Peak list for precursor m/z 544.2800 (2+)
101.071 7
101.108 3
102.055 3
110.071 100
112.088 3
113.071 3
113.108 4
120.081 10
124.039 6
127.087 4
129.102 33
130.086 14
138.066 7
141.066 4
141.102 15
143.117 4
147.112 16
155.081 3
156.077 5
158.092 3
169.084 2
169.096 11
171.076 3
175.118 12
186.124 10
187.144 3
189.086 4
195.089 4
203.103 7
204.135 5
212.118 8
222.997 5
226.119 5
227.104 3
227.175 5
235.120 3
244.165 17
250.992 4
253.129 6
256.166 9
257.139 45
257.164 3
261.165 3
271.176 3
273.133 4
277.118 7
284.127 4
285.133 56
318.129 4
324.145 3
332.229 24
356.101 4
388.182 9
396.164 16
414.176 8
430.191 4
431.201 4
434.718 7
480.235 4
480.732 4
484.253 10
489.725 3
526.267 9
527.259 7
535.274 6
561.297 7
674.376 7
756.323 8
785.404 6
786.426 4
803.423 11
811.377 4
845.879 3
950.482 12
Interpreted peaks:
101.11	immonium K
102.06	immonium E
110.07	immonium H
120.08	immonium F
129.10	y1-H2O
130.09	y1-NH3
147.11	y1
257.14	a2
277.12	internal-FE
285.13	b2
332.23	y2
396.16	b3-H2O
414.18	b3
527.26	b4
535.27	precursor-H2O++
561.30	y5
674.38	y6
756.32	b7
785.40	y7-H2O
803.42	y7
950.48	y8
Plausible peptides:
1. HFELGGDK[Carbamidomethyl]K (likely, 75%)
Measured neutral mass: 1086.545 Da

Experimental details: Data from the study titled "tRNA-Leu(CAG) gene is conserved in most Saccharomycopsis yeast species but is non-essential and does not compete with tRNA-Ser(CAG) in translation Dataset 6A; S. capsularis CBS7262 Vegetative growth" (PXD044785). The biological source of the sample is Saccharomycopsis capsularis. Conditions of this sample: strain: CBS7262; material: cells; time: vegetative growth, 3 days; medium: YPD agar. The proteins were cleaved with trypsin. Mass spectrometer: Q Exactive. Fragmentation method: HCD.